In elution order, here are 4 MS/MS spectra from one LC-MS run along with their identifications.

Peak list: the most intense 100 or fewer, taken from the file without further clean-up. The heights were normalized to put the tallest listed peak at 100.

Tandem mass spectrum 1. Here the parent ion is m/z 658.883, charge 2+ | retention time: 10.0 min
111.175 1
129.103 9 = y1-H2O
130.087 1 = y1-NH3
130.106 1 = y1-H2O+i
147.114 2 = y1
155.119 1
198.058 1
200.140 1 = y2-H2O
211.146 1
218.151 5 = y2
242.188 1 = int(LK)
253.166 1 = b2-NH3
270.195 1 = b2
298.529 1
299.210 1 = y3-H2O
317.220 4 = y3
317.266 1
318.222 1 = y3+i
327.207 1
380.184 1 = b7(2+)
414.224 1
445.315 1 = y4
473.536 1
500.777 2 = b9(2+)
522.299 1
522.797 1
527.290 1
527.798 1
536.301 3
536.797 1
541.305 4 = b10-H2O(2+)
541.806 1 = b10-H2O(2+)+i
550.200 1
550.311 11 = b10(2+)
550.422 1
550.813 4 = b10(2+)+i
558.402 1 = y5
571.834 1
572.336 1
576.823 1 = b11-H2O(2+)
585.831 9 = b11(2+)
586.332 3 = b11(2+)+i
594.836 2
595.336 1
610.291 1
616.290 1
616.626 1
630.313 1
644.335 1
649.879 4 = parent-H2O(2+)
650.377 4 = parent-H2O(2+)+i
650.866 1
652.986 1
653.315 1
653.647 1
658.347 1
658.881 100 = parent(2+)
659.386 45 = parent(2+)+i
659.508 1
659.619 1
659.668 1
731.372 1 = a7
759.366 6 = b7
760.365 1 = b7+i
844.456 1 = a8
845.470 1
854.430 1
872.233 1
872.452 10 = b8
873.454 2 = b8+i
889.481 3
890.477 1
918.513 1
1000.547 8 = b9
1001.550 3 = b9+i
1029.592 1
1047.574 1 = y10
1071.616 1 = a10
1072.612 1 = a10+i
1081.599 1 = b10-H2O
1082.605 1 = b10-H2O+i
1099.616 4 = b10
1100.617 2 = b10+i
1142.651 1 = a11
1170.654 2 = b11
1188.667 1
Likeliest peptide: LRESGSELKVAK
Reliability: high, 99%
Also possible: none found
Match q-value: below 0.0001

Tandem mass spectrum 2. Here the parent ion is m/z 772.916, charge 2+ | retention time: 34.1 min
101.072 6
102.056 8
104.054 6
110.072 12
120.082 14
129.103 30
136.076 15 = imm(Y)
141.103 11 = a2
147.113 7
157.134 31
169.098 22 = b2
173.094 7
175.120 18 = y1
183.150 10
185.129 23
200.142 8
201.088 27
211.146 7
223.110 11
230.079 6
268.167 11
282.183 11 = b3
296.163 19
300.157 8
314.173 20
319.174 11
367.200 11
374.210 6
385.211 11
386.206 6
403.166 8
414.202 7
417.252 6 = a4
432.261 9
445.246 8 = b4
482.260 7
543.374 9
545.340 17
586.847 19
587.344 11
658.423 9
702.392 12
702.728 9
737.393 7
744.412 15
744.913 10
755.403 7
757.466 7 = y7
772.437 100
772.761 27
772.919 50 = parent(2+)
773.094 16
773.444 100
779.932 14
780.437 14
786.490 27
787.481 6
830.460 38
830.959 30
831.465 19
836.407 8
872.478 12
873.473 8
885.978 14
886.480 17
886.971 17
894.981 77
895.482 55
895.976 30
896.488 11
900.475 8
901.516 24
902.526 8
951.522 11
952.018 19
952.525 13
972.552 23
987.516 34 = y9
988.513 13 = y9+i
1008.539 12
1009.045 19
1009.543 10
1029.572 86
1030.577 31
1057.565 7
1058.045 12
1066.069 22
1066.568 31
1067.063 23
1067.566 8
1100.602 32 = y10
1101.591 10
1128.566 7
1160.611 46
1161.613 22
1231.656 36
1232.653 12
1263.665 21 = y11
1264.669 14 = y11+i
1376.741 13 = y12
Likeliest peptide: APLYIDDTAILSPR
Reliability: fairly high, 90%
Also possible: none found
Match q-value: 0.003

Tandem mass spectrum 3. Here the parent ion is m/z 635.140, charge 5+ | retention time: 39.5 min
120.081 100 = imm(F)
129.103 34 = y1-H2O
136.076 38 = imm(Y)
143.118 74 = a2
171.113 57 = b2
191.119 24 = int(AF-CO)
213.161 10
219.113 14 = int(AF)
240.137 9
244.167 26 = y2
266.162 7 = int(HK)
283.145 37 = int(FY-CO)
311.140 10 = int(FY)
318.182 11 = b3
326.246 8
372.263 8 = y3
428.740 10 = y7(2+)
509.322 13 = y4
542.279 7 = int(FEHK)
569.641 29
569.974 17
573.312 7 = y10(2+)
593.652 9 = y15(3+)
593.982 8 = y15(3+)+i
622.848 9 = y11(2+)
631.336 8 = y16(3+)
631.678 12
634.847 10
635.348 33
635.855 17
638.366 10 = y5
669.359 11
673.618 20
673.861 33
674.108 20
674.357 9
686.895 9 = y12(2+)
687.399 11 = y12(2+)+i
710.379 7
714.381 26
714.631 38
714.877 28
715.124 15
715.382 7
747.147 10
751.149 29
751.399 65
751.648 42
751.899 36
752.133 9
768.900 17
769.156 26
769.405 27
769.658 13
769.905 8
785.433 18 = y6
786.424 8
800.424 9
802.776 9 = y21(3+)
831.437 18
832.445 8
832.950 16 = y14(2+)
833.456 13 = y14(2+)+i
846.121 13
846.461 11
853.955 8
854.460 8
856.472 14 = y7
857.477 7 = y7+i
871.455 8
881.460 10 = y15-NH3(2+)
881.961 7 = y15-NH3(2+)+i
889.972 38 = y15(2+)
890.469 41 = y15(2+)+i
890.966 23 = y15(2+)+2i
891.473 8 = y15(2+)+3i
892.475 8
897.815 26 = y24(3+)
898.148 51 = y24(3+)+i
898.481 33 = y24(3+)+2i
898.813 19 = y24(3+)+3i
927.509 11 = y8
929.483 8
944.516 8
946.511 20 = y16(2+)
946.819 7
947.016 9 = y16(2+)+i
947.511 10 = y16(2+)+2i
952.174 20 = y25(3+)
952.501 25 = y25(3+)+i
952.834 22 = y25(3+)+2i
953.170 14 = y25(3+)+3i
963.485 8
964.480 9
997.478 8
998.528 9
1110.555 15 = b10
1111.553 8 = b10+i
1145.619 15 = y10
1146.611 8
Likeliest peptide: VAFYGVEKDTGLINYEKVFAAAFEHKPK
Reliability: high, 99%
Also possible: none found
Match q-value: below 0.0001

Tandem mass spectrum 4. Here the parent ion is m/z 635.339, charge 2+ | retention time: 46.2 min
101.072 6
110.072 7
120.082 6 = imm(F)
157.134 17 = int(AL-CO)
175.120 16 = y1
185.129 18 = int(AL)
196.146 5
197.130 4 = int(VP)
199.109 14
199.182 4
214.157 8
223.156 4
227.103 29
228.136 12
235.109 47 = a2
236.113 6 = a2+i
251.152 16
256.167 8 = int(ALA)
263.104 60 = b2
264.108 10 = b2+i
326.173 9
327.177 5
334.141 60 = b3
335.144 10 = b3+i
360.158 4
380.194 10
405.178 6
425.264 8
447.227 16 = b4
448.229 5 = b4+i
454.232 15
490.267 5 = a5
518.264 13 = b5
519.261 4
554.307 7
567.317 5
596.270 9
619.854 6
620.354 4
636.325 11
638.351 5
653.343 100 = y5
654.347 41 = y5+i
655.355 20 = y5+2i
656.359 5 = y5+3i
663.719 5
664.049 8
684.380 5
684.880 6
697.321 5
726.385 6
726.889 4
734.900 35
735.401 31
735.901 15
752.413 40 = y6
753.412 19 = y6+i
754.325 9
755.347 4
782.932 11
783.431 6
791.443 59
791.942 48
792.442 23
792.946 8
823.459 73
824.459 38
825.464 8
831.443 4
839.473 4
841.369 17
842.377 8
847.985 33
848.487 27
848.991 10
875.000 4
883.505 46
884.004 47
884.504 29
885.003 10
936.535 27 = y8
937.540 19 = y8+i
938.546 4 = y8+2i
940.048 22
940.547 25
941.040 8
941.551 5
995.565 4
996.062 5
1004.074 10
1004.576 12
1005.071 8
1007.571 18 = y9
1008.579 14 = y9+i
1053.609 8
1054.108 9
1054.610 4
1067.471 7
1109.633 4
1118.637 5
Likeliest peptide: DFALAVPFSFR
Reliability: high, 99%
Also possible: none found
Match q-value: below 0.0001

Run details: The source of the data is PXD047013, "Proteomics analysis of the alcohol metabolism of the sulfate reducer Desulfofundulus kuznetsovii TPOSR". Organism: Desulfofundulus sp. TPOSR. The study asks which enzymes a newly isolated thermophilic sulfate reducer uses to oxidise methanol, since its methyl transferase operon is incomplete. Cells were grown with sulfate and methanol, ethanol or lactate as electron donor, in medium with or without cobalt and vitamin B12, and whole-cell proteomes were compared by label-free quantification. Sample conditions: strain: TPOSR (DSM 110707); genome: GCF_011393055.1; material: cells; treatment: lactate (20 mM) as electron donor; time: mid-exponential phase. The proteins underwent trypsin digestion. The fragmentation method was HCD, and the measurements were made on Orbitrap Exploris 480.